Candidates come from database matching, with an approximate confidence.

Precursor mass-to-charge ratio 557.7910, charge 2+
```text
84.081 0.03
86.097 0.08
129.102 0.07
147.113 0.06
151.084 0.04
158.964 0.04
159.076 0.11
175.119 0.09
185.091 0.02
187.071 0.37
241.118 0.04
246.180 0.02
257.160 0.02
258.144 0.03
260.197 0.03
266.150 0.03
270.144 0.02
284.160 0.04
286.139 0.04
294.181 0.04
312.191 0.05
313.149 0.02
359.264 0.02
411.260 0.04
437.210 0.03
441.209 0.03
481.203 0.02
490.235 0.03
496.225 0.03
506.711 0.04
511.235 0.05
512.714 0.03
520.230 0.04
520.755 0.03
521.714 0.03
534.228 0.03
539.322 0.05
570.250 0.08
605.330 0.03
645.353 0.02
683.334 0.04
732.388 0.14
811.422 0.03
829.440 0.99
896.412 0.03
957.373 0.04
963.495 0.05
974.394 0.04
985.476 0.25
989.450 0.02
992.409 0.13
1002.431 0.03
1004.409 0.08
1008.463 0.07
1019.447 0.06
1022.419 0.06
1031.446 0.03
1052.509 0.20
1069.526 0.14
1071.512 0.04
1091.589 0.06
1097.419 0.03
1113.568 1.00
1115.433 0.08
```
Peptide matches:
#1 DAVPSQQELK, near certain, 99%
PTMs: none | Intensity explained: 40% | Bond coverage: 6 of 9 | From protein: DNA primase DnaG (dnaG, A0A2K5AR87) | Organism: Candidatus Nitrosocaldus | Measured neutral mass: 1113.567 Da | Order taken from the database: D1-A2, Q6-E8
Fragment annotation:
imm(K-NH3)	84.081
imm(L/I)	86.097
y1-H2O	129.102
y1	147.113
a2	159.076
b2	187.071
a3	258.144
y2	260.197
int VPS-H2O	266.150
int VPS	284.160
b3	286.139
int PSQ	313.149
int PSQQ	441.209
int PSQQE	570.250
y5	645.353
int PSQQEL	683.334
y6	732.388
y7-H2O	811.422
y7	829.440

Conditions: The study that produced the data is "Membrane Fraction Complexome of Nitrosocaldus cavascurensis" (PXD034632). Origin (species): Candidatus Nitrosocaldus cavascurensis. The study investigates the subunit composition of the archaeal ammonia monooxygenase (AMO) complex using blue-native PAGE complexome profiling of membrane protein complexes. This dataset covers the thermophilic ammonia-oxidizing archaeon Nitrosocaldus cavascurensis, grown as a bioreactor batch culture; selected gel bands from one membrane preparation were analysed by mass spectrometry. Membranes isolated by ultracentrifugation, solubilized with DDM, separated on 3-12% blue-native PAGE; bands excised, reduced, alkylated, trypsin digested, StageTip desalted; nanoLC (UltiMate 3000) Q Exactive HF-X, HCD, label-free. Sample details: material: cell membrane fraction; medium: freshwater medium with 1 mM ammonium chloride and 1 mM pyruvate; setting: bioreactor batch culture at 68 °C, pH 7.0; extract: n-dodecyl-beta-D-maltoside solubilized membrane proteins, blue-native PAGE gel bands. The protease here was trypsin. The peak lists were processed by MaxQuant, which moves fragments of known charge to their 1+ m/z.